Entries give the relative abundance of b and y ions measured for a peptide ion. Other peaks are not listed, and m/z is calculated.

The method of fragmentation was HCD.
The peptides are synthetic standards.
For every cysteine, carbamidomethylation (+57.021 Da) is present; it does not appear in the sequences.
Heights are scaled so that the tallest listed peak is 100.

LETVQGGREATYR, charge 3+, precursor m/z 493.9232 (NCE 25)
175.119 | 1 <y1>; 243.134 | 16 <b2>;
255.637 | 1 <y4^2+>; 320.158 | 1 <y5^2+>;
338.182 | 1 <y2>; 344.182 | 2 <b3>;
398.209 | 1 <y6^2+>; 426.720 | 1 <y7^2+>;
439.230 | 1 <y3>; 443.250 | 1 <b4>;
455.230 | 7 <y8^2+>; 485.751 | 1 <b9^2+>;
510.267 | 1 <y4>; 519.260 | 14 <y9^2+>;
568.794 | 11 <y10^2+>; 571.309 | 1 <b5>;
571.794 | 1 <b11^2+>; 619.318 | 100 <y11^2+>;
639.310 | 1 <y5>; 653.325 | 1 <b12^2+>;
683.839 | 24 <y12^2+>

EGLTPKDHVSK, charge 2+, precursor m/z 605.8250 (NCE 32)
147.113 | 14 <y1>; 187.071 | 23 <b2>;
234.145 | 68 <y2>; 300.155 | 23 <b3>;
333.213 | 11 <y3>; 357.201 | 2 <y6^2+>;
401.203 | 16 <b4>; 405.727 | 21 <y7^2+>;
439.722 | 9 <b8^2+>; 456.251 | 27 <y8^2+>;
470.272 | 22 <y4>; 489.256 | 4 <b9^2+>;
498.256 | 1 <b5>; 512.793 | 3 <y9^2+>;
532.772 | 10 <b10^2+>; 541.304 | 21 <y10^2+>;
585.299 | 8 <y5>; 626.351 | 1 <b6>;
713.394 | 6 <y6>; 741.378 | 9 <b7>;
810.447 | 100 <y7>; 878.437 | 12 <b8>;
911.495 | 21 <y8>; 977.505 | 18 <b9>;
1024.579 | 2 <y9>; 1064.537 | 5 <b10>;
1081.600 | 1 <y10>

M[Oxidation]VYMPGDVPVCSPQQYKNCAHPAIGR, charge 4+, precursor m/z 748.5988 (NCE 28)
175.119 | 4 <y1>; 232.140 | 5 <y2>;
247.111 | 37 <b2>; 325.690 | 1 <y6^2+>;
345.224 | 1 <y3>; 410.174 | 73 <b3>;
498.246 | 2 <y9^2+>; 513.314 | 28 <y5>;
541.215 | 9 <b4>; 547.276 | 4 <y14^3+>;
562.293 | 2 <y10^2+>; 576.286 | 2 <y15^3+>;
629.630 | 3 <y16^3+>; 643.825 | 4 <y11^2+>;
650.373 | 6 <y6>; 695.004 | 26 <y18^3+>;
707.854 | 2 <y12^2+>; 721.410 | 2 <y7>;
728.026 | 7 <y19^3+>; 785.376 | 2 <y21^3+>;
810.316 | 3 <b7>; 817.727 | 54 <y22^3+>;
820.410 | 25 <y14^2+>; 861.407 | 6 <y23^3+>;
863.926 | 16 <y15^2+>; 881.441 | 5 <y8>;
909.384 | 7 <b8>; 943.941 | 21 <y16^2+>;
993.475 | 8 <y17^2+>; 995.484 | 7 <y9>;
998.952 | 2 <b17^2+>; 1042.002 | 100 <y18^2+>;
1091.536 | 4 <y19^2+>; 1123.579 | 3 <y10>;
1149.049 | 3 <y20^2+>; 1177.560 | 3 <y21^2+>;
1226.086 | 8 <y22^2+>; 1286.642 | 3 <y11>

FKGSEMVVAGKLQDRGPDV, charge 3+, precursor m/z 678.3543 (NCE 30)
118.086 | 1 <y1>; 276.171 | 21 <b2>;
330.166 | 1 <y3>; 333.192 | 2 <b3>;
387.187 | 1 <y4>; 420.224 | 1 <b4>;
439.726 | 1 <b8^2+>; 450.233 | 3 <y8^2+>;
514.280 | 4 <y9^2+>; 542.791 | 6 <y10^2+>;
543.289 | 10 <y5>; 549.267 | 2 <b5>;
567.802 | 1 <b11^2+>; 578.309 | 9 <y11^2+>;
624.344 | 3 <b12^2+>; 627.844 | 9 <y12^2+>;
658.315 | 7 <y6>; 677.378 | 5 <y13^2+>;
680.307 | 4 <b6>; 688.374 | 1 <b13^2+>;
742.898 | 6 <y14^2+>; 745.887 | 1 <b14^2+>;
779.376 | 7 <b7>; 786.374 | 13 <y7>;
807.419 | 6 <y15^2+>; 823.938 | 1 <b15^2+>;
850.935 | 8 <y16^2+>; 852.448 | 1 <b16^2+>;
878.444 | 5 <b8>; 879.446 | 100 <y17^2+>;
899.458 | 16 <y8>; 943.494 | 5 <y18^2+>;
949.481 | 3 <b9>; 958.488 | 1 <b18^2+>;
1006.503 | 2 <b10>; 1027.553 | 2 <y9>;
1084.575 | 13 <y10>; 1155.612 | 12 <y11>;
1254.680 | 7 <y12>; 1353.749 | 2 <y13>

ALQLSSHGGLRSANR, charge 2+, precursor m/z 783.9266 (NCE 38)
175.119 | 75 <y1>; 185.128 | 50 <b2>;
289.162 | 12 <y2>; 313.187 | 100 <b3>;
447.231 | 34 <y4>; 484.263 | 20 <y9^2+>;
527.779 | 13 <y10^2+>; 627.837 | 16 <y12^2+>;
691.866 | 20 <y13^2+>; 1141.582 | 13 <y11>;
1392.734 | 30 <b14>

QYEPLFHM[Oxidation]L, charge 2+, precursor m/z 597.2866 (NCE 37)
132.102 | 3 <y1>; 279.137 | 47 <y2>;
292.129 | 21 <b2>; 387.204 | 16 <y6^2+>;
416.196 | 100 <y3>; 421.172 | 19 <b3>;
531.739 | 4 <b8^2+>; 563.265 | 46 <y4>;
676.349 | 21 <y5>; 773.401 | 43 <y6>;
902.444 | 2 <y7>

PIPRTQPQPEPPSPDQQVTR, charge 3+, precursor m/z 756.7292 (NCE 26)
175.119 | 1 <y1>; 211.144 | 12 <b2>;
276.167 | 1 <y2>; 347.206 | 1 <b6^2+>;
375.235 | 1 <y3>; 395.732 | 1 <b7^2+>;
422.220 | 2 <y7^2+>; 459.761 | 15 <b8^2+>;
464.298 | 1 <b4>; 465.736 | 1 <y8^2+>;
503.294 | 1 <y4>; 508.288 | 2 <b9^2+>;
514.262 | 2 <y9^2+>; 562.788 | 100 <y10^2+>;
572.809 | 19 <b10^2+>; 621.336 | 3 <b11^2+>;
631.352 | 2 <y5>; 669.862 | 1 <b12^2+>;
675.836 | 8 <y12^2+>; 693.404 | 5 <b6>;
713.378 | 1 <b13^2+>; 746.379 | 1 <y6>;
788.392 | 2 <y14^2+>; 843.432 | 3 <y7>;
918.516 | 16 <b8>; 930.464 | 2 <y8>;
980.995 | 1 <y17^2+>; 1027.517 | 8 <y9>;
1029.522 | 23 <y18^2+>; 1047.534 | 1 <b19^2+>;
1124.569 | 28 <y10>; 1144.611 | 25 <b10>;
1253.612 | 1 <y11>; 1350.665 | 7 <y12>;
1425.749 | 1 <b13>

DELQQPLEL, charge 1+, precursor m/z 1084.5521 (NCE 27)
245.077 | 25 <b2>; 261.145 | 9 <y2>;
358.161 | 24 <b3>; 374.229 | 4 <y3>;
471.281 | 100 <y4>; 486.219 | 27 <b4>;
599.340 | 17 <y5>; 614.278 | 36 <b5>;
711.331 | 5 <b6>; 727.398 | 2 <y6>;
824.415 | 8 <b7>; 953.457 | 9 <b8>

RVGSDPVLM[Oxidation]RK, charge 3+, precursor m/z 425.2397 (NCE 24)
147.113 | 1 <y1>; 225.628 | 1 <y3^2+>;
256.177 | 1 <b2>; 258.132 | 1 <b5^2+>;
282.170 | 5 <y4^2+>; 303.214 | 1 <y2>;
306.659 | 10 <b6^2+>; 313.198 | 1 <b3>;
331.705 | 1 <y5^2+>; 356.193 | 2 <b7^2+>;
380.231 | 100 <y6^2+>; 400.230 | 1 <b4>;
412.735 | 1 <b8^2+>; 437.744 | 1 <y7^2+>;
450.249 | 7 <y3>; 509.771 | 1 <y9^2+>;
515.257 | 90 <b5>; 559.305 | 1 <y10^2+>;
563.333 | 32 <y4>; 612.310 | 15 <b6>;
662.402 | 4 <y5>; 711.378 | 6 <b7>;
759.455 | 1 <y6>; 824.462 | 1 <b8>

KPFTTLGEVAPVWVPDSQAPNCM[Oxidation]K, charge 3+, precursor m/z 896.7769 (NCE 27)
147.113 | 1 <y1>; 226.155 | 1 <b2>;
294.148 | 1 <y2>; 373.223 | 1 <b3>;
454.179 | 1 <y3>; 474.271 | 1 <b4>;
487.271 | 2 <b9^2+>; 522.790 | 4 <b10^2+>;
568.222 | 1 <y4>; 571.316 | 11 <b11^2+>;
582.245 | 67 <y10^2+>; 620.850 | 9 <b12^2+>;
631.779 | 9 <y11^2+>; 665.275 | 30 <y5>;
688.403 | 3 <b6>; 713.890 | 26 <b13^2+>;
724.818 | 1 <y12^2+>; 736.312 | 11 <y6>;
745.424 | 2 <b7>; 763.424 | 10 <b14^2+>;
822.879 | 4 <y14^2+>; 864.370 | 2 <y7>;
874.467 | 5 <b8>; 951.402 | 9 <y8>;
973.535 | 9 <b9>; 977.009 | 1 <b18^2+>;
1012.528 | 2 <b19^2+>; 1044.572 | 32 <b10>;
1066.429 | 4 <y9>; 1141.625 | 2 <b11>;
1163.482 | 100 <y10>; 1240.694 | 26 <b12>;
1262.550 | 9 <y11>; 1426.773 | 9 <b13>;
1448.630 | 4 <y12>; 1525.841 | 21 <b14>